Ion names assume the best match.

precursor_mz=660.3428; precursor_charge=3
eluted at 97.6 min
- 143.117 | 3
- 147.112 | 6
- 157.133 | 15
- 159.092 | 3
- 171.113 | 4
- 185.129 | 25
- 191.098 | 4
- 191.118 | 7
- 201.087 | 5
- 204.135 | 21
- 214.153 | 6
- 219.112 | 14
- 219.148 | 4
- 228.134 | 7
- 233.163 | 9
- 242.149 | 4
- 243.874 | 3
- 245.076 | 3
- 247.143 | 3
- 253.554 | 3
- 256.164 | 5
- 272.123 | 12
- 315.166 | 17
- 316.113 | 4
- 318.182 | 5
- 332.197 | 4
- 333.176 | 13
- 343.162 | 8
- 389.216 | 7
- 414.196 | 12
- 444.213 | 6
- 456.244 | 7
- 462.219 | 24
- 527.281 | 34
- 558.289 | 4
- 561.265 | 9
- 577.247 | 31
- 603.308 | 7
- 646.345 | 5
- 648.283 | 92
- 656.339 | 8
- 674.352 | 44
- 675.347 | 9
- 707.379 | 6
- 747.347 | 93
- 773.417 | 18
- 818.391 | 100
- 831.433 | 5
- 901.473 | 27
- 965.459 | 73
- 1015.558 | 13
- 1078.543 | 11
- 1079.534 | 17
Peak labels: y1 +K 147.112; y2 +G 204.135; y3 +E 333.176; y4 +E 462.219; y5 +D 577.247; y6 +A 648.283; y7 +V 747.347; y8 +A 818.391; y9 +F 965.459; y10 +L 1078.543; b2 +LA 185.129; b3 +A 256.164; b5 +EA 456.244; b6 +A 527.281; b7 +F 674.352; b8 +V 773.417; b9 +Q 901.473; y3-H2O 315.166; y4-H2O 444.213; b7-H2O 656.339; a2 157.133; internal AV-CO 143.117; internal AV 171.113; internal AF-CO 191.118; internal AE 201.087; internal QL-CO 214.153; internal AF 219.112; internal FV-CO 219.148; internal VQ 228.134; internal QL 242.149; internal DE 245.076; internal FV 247.143; internal AAE 272.123; internal ADE 316.113; internal AFV 318.182; internal LFA 332.197; internal AAEA 343.162; internal QLF 389.216
Likeliest peptide: LAAEAAFVQLFAVADEEGK
Confidence in the match: almost certain
Mods: none | Elemental formula: C90H139N21O29 | Calculated mass: 1978.0048 Da | Precursor mass error: +0.9 ppm | Bonds covered: 16 of 18 | From protein: eIF-2-alpha kinase activator GCN1 (SMACR_07644, A0A8S8ZWV6) | Position in protein: 2604-2622 | Species: Sordaria macrospora | Order taken from the database: L1-A2, E4-A5

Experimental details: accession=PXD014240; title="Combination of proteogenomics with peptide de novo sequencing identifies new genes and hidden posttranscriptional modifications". Source species: Sordaria macrospora. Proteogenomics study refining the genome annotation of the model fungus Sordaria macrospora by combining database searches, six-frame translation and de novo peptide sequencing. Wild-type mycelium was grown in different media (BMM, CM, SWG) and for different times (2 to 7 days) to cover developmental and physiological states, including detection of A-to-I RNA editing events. Recorded for this sample: strain: R19027 (wild type); genotype: wild type; genome: PRJNA391581; material: mycelium; time: 7 days; medium: BMM liquid medium; method: trypsin digestion, pH 8. The enzyme used for digestion was trypsin.